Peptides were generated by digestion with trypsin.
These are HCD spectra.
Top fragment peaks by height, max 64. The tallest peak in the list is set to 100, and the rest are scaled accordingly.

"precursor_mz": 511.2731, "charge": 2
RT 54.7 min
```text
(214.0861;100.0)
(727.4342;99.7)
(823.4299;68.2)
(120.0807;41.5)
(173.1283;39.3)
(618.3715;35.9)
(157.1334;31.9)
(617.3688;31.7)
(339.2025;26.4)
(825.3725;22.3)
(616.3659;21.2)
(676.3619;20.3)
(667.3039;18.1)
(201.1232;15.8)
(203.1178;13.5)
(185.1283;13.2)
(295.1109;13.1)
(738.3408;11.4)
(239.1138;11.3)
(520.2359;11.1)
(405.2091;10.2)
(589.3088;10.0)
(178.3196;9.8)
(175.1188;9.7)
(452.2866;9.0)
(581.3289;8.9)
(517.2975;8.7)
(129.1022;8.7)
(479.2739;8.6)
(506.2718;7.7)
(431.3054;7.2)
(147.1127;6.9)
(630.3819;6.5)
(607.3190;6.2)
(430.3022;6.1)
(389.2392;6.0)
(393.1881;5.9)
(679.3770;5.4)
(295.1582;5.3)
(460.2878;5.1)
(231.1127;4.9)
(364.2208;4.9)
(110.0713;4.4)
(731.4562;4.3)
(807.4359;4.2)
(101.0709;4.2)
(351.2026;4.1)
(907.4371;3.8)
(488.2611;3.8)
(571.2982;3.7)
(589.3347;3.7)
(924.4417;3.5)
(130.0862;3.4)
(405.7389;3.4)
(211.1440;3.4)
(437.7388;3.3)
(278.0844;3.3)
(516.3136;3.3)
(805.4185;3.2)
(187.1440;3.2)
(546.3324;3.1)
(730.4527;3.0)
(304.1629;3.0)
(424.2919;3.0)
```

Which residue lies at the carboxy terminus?
K, that is, lysine.

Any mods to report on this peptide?
Yes, this peptide carries oxidation on M2.

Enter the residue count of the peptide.
8 residues in total.

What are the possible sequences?
FM[Oxidation]PLQIEK - 0.99

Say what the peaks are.
  101.07 immonium Q
  120.08 immonium F
  129.10 y1-H2O
  130.09 y1-NH3
  147.11 y1
  231.11 b2-CH4SO
  295.11 b2
  339.20 PLQ internal
  364.22 y6^2+
  389.24 y3
  405.74 y7-CH4SO^2+
  437.74 y7^2+
  452.29 PLQI internal
  479.27 precursor-CH4SO^2+
  517.30 y4
  581.33 PLQIE internal
  630.38 y5
  727.43 y6
Apparently also in the isolation window: HTPGITVSAFDTER, 3+, precursor 510.92. Ions: y1 175.12, b2 239.11, y2 304.16, b4 393.19, y3 405.21, b5 506.27, y4 520.24, b6 607.32, y5 667.30, y6 738.34, y7 825.37, y8 924.44